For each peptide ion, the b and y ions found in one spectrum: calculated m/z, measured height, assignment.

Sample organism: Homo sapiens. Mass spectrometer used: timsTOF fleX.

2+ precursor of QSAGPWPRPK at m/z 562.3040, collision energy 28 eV
	497.319 0.71 y4
	683.399 1.00 y5
	724.341 0.74 b7
	780.452 0.70 y6
	837.473 0.47 y7
	995.542 0.46 y9

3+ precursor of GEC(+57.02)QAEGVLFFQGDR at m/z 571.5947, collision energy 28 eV
	347.102 0.38 b3
	347.167 0.35 y3
	385.185 0.40 y6^2
	441.727 0.46 y7^2
	475.161 0.28 b4
	475.226 0.64 y4
	546.198 0.21 b5
	622.294 0.68 y5
	675.240 0.40 b6
	732.262 0.53 b7
	769.363 0.94 y6
	831.330 0.68 b8
	882.447 1.00 y7
	944.414 0.40 b9
	1038.537 0.33 y9
	1091.483 0.05 b10
	1167.579 0.04 y10

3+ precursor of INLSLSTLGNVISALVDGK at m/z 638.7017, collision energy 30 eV
	228.134 0.29 b2
	319.161 0.36 y3
	401.737 0.47 y8^2
	418.230 0.50 y4
	531.314 0.39 y5
	541.334 0.23 b5
	593.346 0.12 y12^2
	602.351 0.34 y6
	628.366 0.09 b6
	689.383 0.91 y7
	729.414 0.83 b7
	743.927 0.91 y15^2
	787.443 0.27 y16^2
	802.467 1.00 y8
	842.498 0.26 b8
	899.520 0.22 b9
	901.535 0.10 y9
	1013.563 0.62 b10
	1015.578 0.26 y10
	1072.600 0.06 y11
	1112.631 0.25 b11

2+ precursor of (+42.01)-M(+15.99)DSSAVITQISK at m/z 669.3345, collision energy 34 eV
	234.145 0.35 y2
	305.080 0.26 b2
	392.112 0.28 b3
	475.287 0.26 y4
	479.144 0.04 b4
	550.181 0.43 b5
	576.335 1.00 y5
	649.250 0.28 b6
	689.419 0.73 y6
	762.334 0.08 b7
	788.488 0.49 y7
	859.525 0.26 y8
	863.382 0.29 b8
	946.557 0.35 y9
	1033.589 0.24 y10
	1104.524 0.14 b10
	1148.616 0.32 y11

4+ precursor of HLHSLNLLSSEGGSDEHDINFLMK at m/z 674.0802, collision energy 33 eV
	388.209 0.52 b3
	391.237 0.48 y3
	408.230 0.95 b7^2
	464.772 0.56 b8^2
	475.241 0.57 b4
	538.306 0.26 y4
	573.784 0.78 y9^2
	588.325 0.75 b5
	644.836 0.41 b12^2
	652.349 0.99 y5
	674.814 0.54 y11^2
	702.368 0.27 b6
	703.324 1.00 y12^2
	731.835 0.41 y13^2
	765.433 0.33 y6
	774.376 0.19 b15^2
	796.357 0.58 y14^2
	815.452 0.90 b7
	839.872 0.53 y15^2
	880.460 0.42 y7
	883.388 0.68 y16^2
	928.536 0.67 b8
	939.931 0.58 y17^2
	996.473 0.48 y18^2
	1015.568 0.40 b9
	1017.519 0.79 y8
	1021.482 0.45 b19^2
	1053.494 0.67 y19^2
	1078.504 0.55 b20^2
	1146.561 0.62 y9
	1261.588 0.46 y10